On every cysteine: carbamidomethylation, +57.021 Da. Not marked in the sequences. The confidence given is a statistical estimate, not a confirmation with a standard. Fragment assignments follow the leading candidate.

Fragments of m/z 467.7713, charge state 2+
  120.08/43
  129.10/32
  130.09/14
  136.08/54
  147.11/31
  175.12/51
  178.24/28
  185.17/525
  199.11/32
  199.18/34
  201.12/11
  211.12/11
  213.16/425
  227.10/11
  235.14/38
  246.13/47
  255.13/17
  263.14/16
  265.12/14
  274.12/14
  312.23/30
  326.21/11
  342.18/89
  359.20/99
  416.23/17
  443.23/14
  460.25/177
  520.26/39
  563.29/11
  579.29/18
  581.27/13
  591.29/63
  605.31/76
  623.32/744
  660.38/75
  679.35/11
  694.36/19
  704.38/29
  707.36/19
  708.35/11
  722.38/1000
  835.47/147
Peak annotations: 136.08 imm. Y, 175.12 y1, 185.17 a2, 199.11 int TP, 213.16 b2, 235.14 int VY-CO, 263.14 int VY, 265.12 int YT, 312.23 b3, 342.18 y3-NH3, 359.20 y3, 443.23 y4-NH3, 460.25 y4, 605.31 y5-H2O, 623.32 y5, 704.38 y6-H2O, 722.38 y6, 835.47 y7
Potential peptides:
1) VLVYTPSR - very high
Modifications: none; Precursor mass error: -0.3 ppm; Explained intensity: 86%; Backbone bonds with an ion: 6 of 7; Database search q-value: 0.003; Residues the ladder does not order: P6-S7

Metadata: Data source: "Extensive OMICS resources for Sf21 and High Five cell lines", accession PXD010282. The study's record names Spodoptera frugiperda and Trichoplusia ni. The sample: strain: High Five; material: cells; extract: tryptic peptides, high pH reversed-phase prefractionated; method: MaxQuant Andromeda peak list, HCD FTMS. The enzyme used for digestion was trypsin. Fragment peaks have been charge-reduced to 1+ wherever their charge could be determined.